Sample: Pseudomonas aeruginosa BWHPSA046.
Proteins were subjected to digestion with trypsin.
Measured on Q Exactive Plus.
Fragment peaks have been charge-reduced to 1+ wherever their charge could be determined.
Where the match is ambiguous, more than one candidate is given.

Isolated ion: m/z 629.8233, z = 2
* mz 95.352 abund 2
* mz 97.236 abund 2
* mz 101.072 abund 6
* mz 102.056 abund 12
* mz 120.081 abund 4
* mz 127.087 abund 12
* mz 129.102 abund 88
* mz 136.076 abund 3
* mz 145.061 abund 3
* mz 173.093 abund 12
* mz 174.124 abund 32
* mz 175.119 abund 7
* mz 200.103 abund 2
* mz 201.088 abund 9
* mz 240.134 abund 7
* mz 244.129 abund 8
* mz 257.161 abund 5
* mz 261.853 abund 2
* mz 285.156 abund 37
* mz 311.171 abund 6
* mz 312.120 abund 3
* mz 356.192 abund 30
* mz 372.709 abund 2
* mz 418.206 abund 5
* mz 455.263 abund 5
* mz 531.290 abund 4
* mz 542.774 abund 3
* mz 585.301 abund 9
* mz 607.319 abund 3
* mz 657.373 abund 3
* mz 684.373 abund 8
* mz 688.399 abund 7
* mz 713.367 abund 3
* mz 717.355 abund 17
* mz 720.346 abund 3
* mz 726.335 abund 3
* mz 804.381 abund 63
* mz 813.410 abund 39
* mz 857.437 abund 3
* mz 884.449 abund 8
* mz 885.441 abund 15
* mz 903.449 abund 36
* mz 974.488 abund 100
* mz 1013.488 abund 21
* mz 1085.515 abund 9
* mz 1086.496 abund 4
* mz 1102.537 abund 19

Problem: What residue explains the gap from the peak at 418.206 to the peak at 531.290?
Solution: They sit 113.084 apart, and that matches leucine or isoleucine (L/I) (residue mass 113.084).

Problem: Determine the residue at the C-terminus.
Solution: Arginine, i.e. R.

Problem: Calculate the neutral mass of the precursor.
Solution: A neutral mass of 1257.632 Da follows from (m/z − 1.00728) × 2.

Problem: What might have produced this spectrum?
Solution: (cam)-VQAVSGEIGGER
P(correct): 85%
Other possibilities: none

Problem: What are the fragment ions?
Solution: 175.12 [y1+], 418.21 [y4+], 531.29 [y5+], 717.36 [y7+], 804.38 [y8+], 903.45 [y9+], 974.49 [y10+], 1102.54 [y11+], 285.16 [b2+], 356.19 [b3+], 455.26 [b4+], 885.44 [y9-H2O+], 1085.52 [y11-NH3+], 542.77 [y11-H2O++], 129.10 [a1+], 257.16 [a2+], 145.06 [internal SG], 200.10 [internal QA], 244.13 [internal VSG], 101.07 [Q immonium], 102.06 [E immonium]

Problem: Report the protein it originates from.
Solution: Transcription termination/antitermination protein NusA (nusA, A0A069Q4E3), residues 261 to 272.